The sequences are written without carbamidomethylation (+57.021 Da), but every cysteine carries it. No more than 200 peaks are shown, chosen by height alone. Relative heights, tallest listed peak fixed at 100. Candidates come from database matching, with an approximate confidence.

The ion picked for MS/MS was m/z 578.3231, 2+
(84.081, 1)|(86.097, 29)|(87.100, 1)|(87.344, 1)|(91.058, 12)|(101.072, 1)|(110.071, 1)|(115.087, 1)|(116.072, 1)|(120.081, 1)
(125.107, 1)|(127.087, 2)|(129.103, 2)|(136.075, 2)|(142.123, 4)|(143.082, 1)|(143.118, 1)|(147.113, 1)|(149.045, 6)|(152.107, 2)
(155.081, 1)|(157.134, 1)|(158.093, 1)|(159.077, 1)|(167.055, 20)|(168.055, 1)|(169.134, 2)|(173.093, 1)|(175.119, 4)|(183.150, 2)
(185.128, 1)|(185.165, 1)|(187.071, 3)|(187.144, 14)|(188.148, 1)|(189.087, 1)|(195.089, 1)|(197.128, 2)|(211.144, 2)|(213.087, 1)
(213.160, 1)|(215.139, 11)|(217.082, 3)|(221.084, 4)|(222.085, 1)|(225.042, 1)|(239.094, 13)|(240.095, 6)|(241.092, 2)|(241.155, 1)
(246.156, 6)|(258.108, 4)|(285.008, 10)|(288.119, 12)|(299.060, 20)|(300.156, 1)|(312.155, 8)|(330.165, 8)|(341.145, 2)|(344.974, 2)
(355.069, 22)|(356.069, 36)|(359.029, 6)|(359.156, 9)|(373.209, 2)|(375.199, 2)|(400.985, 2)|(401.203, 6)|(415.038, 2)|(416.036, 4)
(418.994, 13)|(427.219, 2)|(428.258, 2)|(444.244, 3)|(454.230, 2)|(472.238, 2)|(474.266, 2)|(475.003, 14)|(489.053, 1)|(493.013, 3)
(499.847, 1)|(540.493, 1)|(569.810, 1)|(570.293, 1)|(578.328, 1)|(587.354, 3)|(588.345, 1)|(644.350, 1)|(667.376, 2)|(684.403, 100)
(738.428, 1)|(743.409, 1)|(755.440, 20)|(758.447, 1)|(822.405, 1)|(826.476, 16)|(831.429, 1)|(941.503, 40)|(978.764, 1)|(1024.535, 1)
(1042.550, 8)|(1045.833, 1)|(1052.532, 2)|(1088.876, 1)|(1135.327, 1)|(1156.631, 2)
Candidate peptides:
* LTDAAPLVEAR | near certain, 99%
Monoisotopic mass: 1154.6295 Da | Precursor error: +1.8 ppm | Matched intensity: 58% | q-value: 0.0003 | Source protein: Elongation factor Ts (tsf, O82851) | Residues: 107-117 | Order not fixed by the main ion series: none
Peaks accounted for:
y1 +R: 175.119
y2 +A: 246.156
y3 +E: 375.199
y4 +V: 474.266
y5 +L: 587.354
y6 +P: 684.403
y7 +A: 755.440
y8 +A: 826.476
y9 +D: 941.503
y10 +T: 1042.550
b2 +LT: 215.139
b3 +D: 330.165
b4 +A: 401.203
b5 +A: 472.238
y1-NH3: 158.093
y6-NH3: 667.376
y10-H2O: 1024.535
b2-H2O: 197.128
b3-H2O: 312.155
b5-H2O: 454.230
a2: 187.144
a4: 373.209
a5: 444.244
parent-NH3(2+): 569.810
int AA-CO: 115.087
int AA: 143.082
int DA-CO: 159.077
int PL-CO: 183.150
int LV-CO: 185.165
int DA: 187.071
int TD-CO: 189.087
int PL: 211.144
int LV: 213.160
int TD: 217.082
int DAA: 258.108
int TDA: 288.119
int VEA: 300.156
int TDAA: 359.156
L/I immonium: 86.097
L/I immonium isotope: 87.100
a2 isotope: 188.148

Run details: Species: Pseudomonas aeruginosa BWHPSA046. Recorded for this sample: strain: PAO1; material: total cell lysate; extract: streptavidin enrichment of desthiobiotin-clicked proteins. Digest: trypsin. Instrument used: Q Exactive Plus. Fragment m/z values are singly charged equivalents where a charge could be assigned, and as recorded otherwise.